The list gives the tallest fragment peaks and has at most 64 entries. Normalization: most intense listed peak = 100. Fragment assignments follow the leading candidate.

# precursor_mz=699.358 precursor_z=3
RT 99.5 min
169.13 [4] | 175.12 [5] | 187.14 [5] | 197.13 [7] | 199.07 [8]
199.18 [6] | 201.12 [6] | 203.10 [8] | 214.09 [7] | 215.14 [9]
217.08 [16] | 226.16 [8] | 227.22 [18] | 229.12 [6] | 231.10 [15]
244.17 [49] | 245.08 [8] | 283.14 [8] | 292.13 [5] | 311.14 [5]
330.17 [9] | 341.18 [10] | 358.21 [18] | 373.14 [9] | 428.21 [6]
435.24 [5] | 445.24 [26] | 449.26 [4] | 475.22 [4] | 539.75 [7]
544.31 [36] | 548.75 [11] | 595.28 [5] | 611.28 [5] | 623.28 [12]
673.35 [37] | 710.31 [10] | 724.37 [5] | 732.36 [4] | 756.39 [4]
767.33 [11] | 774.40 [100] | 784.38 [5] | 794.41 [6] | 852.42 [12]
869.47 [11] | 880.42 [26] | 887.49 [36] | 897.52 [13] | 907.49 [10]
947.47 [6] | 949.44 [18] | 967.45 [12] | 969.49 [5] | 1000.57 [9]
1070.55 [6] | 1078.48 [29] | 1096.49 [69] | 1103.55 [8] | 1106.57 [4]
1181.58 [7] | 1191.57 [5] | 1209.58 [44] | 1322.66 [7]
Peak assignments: internal LT-CO 187.14, internal LT-H2O 197.13, internal LS 201.12, internal TE-CO 203.10, internal LT 215.14, a2 217.08, y2-H2O 226.16, internal EV 229.12, internal TE 231.10, y2 244.17, b2 245.08, internal LSE 330.17, y3-NH3 341.18, y3 358.21, b3 373.14, y4-NH3 428.21, y8-H2O^2+ 435.24, y4 445.24, b9-H2O^2+ 475.22, b10-H2O^2+ 539.75, y5 544.31, b10^2+ 548.75, a5 595.28, b5 623.28, y6 673.35, b6 710.31, y7-H2O 756.39, b7 767.33, y7 774.40, a8 852.42, y8-H2O 869.47, b8 880.42, y8 887.49, b9-H2O 949.44, b9 967.45, y9 1000.57, b10-H2O 1078.48, b10 1096.49, a11 1181.58, b11-H2O 1191.57, b11 1209.58, b12 1322.66
Candidates:
1. DEQLHSGLSELLTEVSNPK | confident
Mods: none; Chemical formula: C89H146N24O34; Calculated mass: 2095.0433 Da; Intensity explained: 83%; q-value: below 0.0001; From protein: Serpin H1 (serpinh1a, A8WFU6); Protein positions: 89-107; Measured neutral mass: 2095.052 Da

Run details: This one is from Danio rerio. Digest: trypsin. The experiment used HCD for fragmentation.